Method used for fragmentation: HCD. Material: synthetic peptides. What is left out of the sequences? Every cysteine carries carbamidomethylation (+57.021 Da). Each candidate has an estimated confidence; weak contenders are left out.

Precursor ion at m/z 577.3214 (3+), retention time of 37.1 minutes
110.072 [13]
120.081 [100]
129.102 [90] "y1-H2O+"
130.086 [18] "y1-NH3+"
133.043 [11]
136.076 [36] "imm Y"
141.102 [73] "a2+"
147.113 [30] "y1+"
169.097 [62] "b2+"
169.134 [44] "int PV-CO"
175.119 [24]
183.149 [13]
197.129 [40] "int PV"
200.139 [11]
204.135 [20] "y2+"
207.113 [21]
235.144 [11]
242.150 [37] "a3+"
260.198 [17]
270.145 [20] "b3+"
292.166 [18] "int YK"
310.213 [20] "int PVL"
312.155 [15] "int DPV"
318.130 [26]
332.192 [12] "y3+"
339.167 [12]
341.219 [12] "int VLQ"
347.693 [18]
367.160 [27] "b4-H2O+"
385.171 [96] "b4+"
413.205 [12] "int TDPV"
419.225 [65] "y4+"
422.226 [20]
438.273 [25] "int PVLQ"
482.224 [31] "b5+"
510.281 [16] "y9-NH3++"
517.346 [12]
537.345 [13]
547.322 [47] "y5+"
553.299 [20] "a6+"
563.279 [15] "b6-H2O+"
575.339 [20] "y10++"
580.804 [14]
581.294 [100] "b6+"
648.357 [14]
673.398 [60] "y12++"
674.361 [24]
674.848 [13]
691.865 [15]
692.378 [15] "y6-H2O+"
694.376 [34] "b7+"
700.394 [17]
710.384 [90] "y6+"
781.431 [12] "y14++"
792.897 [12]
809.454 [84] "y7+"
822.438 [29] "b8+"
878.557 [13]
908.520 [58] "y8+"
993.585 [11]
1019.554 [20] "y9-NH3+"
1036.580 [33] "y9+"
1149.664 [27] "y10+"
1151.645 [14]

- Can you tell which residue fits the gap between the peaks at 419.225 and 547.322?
  The distance between the peaks is 128.097, which fits the residue mass of lysine (K), 128.095.

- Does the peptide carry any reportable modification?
  No, none to report.

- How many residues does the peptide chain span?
  It contains 16 residues.

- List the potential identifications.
  * PATDPVLQVVYKSQGK, 99%